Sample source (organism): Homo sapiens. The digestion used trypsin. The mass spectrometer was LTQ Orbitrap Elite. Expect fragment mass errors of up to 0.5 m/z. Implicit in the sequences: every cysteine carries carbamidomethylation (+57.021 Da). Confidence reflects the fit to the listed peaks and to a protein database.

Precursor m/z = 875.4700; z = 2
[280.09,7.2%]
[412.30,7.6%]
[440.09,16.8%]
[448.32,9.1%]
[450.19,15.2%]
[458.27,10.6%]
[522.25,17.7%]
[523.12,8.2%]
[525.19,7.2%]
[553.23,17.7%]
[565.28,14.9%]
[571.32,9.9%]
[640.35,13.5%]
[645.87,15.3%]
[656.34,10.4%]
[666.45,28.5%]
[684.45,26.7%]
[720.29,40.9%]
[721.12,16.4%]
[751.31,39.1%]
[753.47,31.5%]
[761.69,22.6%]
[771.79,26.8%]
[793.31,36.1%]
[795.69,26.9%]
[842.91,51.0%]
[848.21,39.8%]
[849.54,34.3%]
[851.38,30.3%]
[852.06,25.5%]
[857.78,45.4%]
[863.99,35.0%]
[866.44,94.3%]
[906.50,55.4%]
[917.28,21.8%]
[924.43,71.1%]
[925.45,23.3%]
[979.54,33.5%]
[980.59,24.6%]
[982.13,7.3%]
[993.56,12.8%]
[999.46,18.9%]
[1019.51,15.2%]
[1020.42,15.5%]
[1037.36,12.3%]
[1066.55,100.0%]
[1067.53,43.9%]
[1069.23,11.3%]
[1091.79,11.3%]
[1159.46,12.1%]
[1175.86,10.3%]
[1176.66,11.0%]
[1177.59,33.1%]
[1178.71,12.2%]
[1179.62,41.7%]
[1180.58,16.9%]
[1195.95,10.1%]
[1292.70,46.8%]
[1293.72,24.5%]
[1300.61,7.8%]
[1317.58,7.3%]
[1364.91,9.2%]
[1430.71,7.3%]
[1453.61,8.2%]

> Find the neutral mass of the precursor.
Evaluating 2 × (m/z − 1.00728) gives 1748.925 Da.

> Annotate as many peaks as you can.
m/z 280.09: y2 +VR(+6)
m/z 450.19: y4 +GI
m/z 565.28: y5 +D
m/z 751.31: y7 +GE
m/z 979.54: y9 +ID
m/z 1066.55: y10 +S
m/z 1179.62: y11 +L
m/z 1292.70: y12 +L
m/z 458.27: b5
m/z 571.32: b6 +L
m/z 684.45: b7 +L
m/z 999.46: b10 +SID
m/z 1300.61: b13 +GED
m/z 1430.71: y14-H2O
m/z 553.23: b6-H2O
m/z 666.45: b7-H2O
m/z 753.47: b8-H2O
m/z 656.34: a7
m/z 980.59: y9 iso1
m/z 1067.53: y10 iso1
m/z 1180.58: y11 iso1
m/z 1293.72: y12 iso1

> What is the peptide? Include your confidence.
EATGVLLSIDGEDGIVR(+6)
ID confidence: high

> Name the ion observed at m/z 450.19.
The peak at m/z 450.19 is the ion y4, which here means the last 4 residues (GIVR), charge 1+.

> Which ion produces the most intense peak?
For m/z 1066.55, the assignment is y10: the last 10 residues (SIDGEDGIVR), charge 1+.

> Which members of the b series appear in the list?
b5, b6, b7, b10 and b13.